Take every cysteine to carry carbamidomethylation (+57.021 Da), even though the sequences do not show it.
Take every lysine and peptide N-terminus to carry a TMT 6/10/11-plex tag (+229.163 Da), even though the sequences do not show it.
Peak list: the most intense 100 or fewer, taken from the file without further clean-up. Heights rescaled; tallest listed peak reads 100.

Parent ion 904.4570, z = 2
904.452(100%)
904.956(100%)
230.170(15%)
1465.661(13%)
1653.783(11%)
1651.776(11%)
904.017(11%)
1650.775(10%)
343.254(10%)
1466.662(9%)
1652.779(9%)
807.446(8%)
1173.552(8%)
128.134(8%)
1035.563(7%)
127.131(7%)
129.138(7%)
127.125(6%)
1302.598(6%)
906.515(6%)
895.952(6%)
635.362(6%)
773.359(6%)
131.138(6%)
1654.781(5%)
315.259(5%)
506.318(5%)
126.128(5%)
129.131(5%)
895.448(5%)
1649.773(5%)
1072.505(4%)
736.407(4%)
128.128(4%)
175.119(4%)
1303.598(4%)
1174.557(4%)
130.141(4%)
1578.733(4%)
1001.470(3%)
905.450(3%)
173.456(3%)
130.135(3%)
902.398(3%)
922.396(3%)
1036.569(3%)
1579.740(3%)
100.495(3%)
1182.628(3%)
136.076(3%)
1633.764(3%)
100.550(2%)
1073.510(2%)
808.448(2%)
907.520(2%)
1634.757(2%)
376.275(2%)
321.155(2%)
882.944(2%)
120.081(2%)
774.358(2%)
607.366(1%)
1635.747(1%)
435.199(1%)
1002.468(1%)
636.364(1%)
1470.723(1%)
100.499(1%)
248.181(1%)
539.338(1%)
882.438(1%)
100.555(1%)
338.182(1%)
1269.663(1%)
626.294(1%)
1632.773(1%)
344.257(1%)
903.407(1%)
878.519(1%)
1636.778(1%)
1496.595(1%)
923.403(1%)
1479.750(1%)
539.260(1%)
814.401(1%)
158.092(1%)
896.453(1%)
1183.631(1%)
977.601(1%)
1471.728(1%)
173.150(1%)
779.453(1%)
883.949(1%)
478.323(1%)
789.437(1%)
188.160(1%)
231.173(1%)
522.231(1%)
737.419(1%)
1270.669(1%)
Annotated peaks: 175.119 y1 +R, 338.182 y2 +Y, 539.260 y4 +SN, 626.294 y5 +S, 773.359 y6 +F, 902.398 y7 +E, 1001.470 y8 +V, 1072.505 y9 +A, 1173.552 y10 +T, 1302.598 y11 +E, 1465.661 y12 +Y, 343.254 b1 +L, 506.318 b2 +Y, 635.362 b3 +E, 736.407 b4 +T, 807.446 b5 +A, 906.515 b6 +V, 1035.563 b7 +E, 1182.628 b8 +F, 1269.663 b9 +S, 1470.723 b11 +SN, 158.092 y1-NH3, 321.155 y2-NH3, 435.199 y3-NH3, 522.231 y4-NH3, 789.437 b5-H2O, 315.259 a1, 478.323 a2, 607.366 a3, 779.453 a5, 878.519 a6, 895.448 p-H2O++, 895.952 p-NH3++, 904.452 p++, 120.081 imm F, 136.076 imm Y, 230.170 tag ion, 126.128 tag reporter, 127.125 tag reporter, 127.131 tag reporter, 128.128 tag reporter, 128.134 tag reporter, 129.131 tag reporter, 129.138 tag reporter, 130.135 tag reporter, 130.141 tag reporter, 131.138 tag reporter, 231.173 tag ion isotope, 344.257 b1 isotope, 636.364 b3 isotope, 774.358 y6 isotope, 808.448 b5 isotope, 896.453 p-NH3++ isotope, 903.407 y7 isotope, 904.956 p++ isotope, 905.450 p++ 2nd isotope, 907.520 b6 isotope, 1002.468 y8 isotope, 1036.569 b7 isotope, 1073.510 y9 isotope, 1174.557 y10 isotope, 1183.631 b8 isotope, 1270.669 b9 isotope, 1303.598 y11 isotope, 1466.662 y12 isotope, 1471.728 b11 isotope
Hits:
1. LYETAVEFSSNYR, almost certain
Monoisotopic mass: 1806.8991 Da
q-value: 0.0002
From protein: Dynein axonemal heavy chain 7 (DNAH7, Q8WXX0)
Residues: 769-781
Species: Homo sapiens
Neutral mass: 1806.899 Da
Order taken from the database: S10-N11

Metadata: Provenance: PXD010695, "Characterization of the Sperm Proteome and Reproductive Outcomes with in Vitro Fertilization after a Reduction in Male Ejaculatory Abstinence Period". The sample analysed here came from Homo sapiens. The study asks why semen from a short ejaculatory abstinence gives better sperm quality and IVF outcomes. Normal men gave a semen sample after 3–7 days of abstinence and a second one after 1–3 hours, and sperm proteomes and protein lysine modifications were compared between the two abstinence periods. Sample conditions: material: sperm from semen; clinical group: normal. The protease here was trypsin. Fragmentation by HCD; spectra measured on Orbitrap Fusion.